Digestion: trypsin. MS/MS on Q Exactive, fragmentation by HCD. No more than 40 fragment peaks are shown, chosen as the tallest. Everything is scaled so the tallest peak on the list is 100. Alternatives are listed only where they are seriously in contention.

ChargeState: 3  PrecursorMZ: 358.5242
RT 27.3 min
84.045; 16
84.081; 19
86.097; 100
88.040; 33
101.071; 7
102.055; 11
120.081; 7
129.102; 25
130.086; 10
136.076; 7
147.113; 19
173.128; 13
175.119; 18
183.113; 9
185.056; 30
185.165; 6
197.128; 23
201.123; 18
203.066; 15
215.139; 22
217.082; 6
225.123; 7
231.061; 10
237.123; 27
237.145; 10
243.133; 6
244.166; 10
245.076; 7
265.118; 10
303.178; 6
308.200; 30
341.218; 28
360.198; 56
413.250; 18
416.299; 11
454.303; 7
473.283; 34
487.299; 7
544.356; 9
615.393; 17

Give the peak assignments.
147.113 → y1 +K
416.299 → y3 +LR
544.356 → y4 +Q
615.393 → y5 +A
308.200 → y5++
231.061 → b2 +DD
129.102 → y1-H2O
130.086 → y1-NH3
413.250 → y7-H2O++
88.040 → a1
203.066 → a2
84.045 → imm. E-H2O
84.081 → imm. K-NH3
86.097 → imm. L/I
101.071 → imm. Q
102.055 → imm. E

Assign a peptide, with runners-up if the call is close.
DDEVAQLRK [99%]

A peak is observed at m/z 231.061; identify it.
For m/z 231.061, the assignment is b2: the first 2 residues (DD), charge 1+.

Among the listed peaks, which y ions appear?
y1, y3, y4 and y5.

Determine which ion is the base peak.
The identity of the m/z 86.097 peak is imm. L/I: the immonium ion of leucine or isoleucine.